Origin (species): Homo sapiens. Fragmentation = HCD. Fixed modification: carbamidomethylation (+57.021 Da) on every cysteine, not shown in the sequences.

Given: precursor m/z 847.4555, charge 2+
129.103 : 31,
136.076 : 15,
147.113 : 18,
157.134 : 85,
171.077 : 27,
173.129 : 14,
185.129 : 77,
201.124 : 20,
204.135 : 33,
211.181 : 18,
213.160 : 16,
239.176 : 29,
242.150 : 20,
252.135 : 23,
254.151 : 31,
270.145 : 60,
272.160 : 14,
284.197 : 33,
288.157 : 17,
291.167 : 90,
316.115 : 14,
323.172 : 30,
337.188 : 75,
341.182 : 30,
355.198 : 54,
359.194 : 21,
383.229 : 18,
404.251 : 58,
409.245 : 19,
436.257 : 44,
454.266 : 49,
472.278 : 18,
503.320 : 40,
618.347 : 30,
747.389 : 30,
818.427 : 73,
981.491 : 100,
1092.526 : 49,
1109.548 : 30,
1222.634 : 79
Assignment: ALSTVLQYAEDVLSGK
Confidence: firm, 99%
Runners-up: none found
Modifications: none | Chemical formula: C75H124N18O26 | Theoretical neutral mass: 1692.8934 Da | Explained intensity: 76% | Bond coverage: 13 of 15 | Taxon: Homo sapiens
Interpreted peaks:
129.103,y1-H2O
136.076,Y immonium
147.113,y1
157.134,a2
173.129,LS-CO internal
185.129,b2
201.124,LS internal
204.135,y2
213.160,VL internal
242.150,LQ internal
254.151,b3-H2O
270.145,STV-H2O internal
272.160,b3
288.157,STV internal
291.167,y3
316.115,AED internal
355.198,b4-H2O
404.251,y4
454.266,b5-H2O
472.278,b5
503.320,y5
618.347,y6
747.389,y7
818.427,y8
981.491,y9
1092.526,y10-NH3
1109.548,y10
1222.634,y11